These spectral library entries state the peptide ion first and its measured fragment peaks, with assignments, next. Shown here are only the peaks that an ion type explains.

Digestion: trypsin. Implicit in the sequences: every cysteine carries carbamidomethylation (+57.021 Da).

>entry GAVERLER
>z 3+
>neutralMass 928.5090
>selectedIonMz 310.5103
mass/charge | norm. int. | Ion
72.0808 | 43 | imm V
84.0443 | 2 | imm E-H2O
86.0964 | 18 | imm L/I
101.0708 | 43 | a2
102.0549 | 6 | imm E
112.0871 | 5 | imm R-NH3
129.0656 | 11 | b2
175.1190 | 16 | y1
304.1607 | 2 | y2
417.2456 | 5 | y3
556.3206 | 3 | y4-NH3
573.3466 | 13 | y4
684.3798 | 9 | y5-H2O
685.3643 | 5 | y5-NH3
702.3882 | 45 | y5
801.4566 | 100 | y6
872.4958 | 5 | y7
Chance of being right: 0.99